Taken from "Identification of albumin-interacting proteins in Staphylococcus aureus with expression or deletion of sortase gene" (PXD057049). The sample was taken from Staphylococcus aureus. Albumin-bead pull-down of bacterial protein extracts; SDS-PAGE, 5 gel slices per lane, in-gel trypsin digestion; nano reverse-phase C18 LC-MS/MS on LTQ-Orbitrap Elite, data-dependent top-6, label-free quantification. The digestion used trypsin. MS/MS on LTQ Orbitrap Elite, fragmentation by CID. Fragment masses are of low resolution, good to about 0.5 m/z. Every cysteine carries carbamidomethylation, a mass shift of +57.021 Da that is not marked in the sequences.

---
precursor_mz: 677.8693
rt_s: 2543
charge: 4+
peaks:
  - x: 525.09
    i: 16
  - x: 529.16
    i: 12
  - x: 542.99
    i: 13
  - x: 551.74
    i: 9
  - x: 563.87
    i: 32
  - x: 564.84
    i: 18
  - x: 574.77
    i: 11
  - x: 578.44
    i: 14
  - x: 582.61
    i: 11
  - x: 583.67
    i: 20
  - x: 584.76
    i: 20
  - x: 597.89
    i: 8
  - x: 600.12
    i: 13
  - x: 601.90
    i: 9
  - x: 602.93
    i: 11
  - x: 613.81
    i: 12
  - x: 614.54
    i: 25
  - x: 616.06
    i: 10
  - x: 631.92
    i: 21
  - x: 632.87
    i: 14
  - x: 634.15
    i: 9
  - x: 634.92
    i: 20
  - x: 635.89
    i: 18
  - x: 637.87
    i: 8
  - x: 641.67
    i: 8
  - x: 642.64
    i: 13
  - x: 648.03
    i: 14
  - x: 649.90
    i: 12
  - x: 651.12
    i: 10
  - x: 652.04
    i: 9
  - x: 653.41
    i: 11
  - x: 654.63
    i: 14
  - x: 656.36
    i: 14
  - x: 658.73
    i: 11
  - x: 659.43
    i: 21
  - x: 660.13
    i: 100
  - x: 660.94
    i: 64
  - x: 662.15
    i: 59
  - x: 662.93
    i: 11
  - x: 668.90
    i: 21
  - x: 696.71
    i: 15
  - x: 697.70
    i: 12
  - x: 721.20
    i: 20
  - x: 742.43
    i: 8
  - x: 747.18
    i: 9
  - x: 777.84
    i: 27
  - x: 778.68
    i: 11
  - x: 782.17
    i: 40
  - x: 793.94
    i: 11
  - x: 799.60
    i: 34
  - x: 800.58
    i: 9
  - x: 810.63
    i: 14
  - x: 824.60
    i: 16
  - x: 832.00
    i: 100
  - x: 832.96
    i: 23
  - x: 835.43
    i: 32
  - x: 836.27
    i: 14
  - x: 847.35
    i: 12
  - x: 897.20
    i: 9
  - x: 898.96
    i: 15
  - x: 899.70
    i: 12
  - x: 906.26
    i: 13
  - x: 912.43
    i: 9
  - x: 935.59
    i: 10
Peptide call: SKDM[+15.9949]ASYLKDADVIVSAVGKPGLVTK
Confidence: 99%
Mods: oxidation on M4; Theoretical neutral mass: 2707.4466 Da; Error: +0.5 ppm; Intensity explained: 22%; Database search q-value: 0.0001; Protein: Bifunctional protein FolD (folD, A0A2X2JT03); Residues: 192-217; Neutral mass: 2707.448 Da; Residues whose order the peaks leave open: S1-K2, D3-L8, D10-A17, G19-K20, P21-K26
Ion assignments: 614.54 -> y6 | 721.20 -> b13++ or y21+++ | 777.84 -> y16++ or b14++ | 799.60 -> y8 | 800.58 -> y8 iso1 | 832.00 -> y24+++ | 835.43 -> y17++ | 906.26 -> b17++ | 912.43 -> b8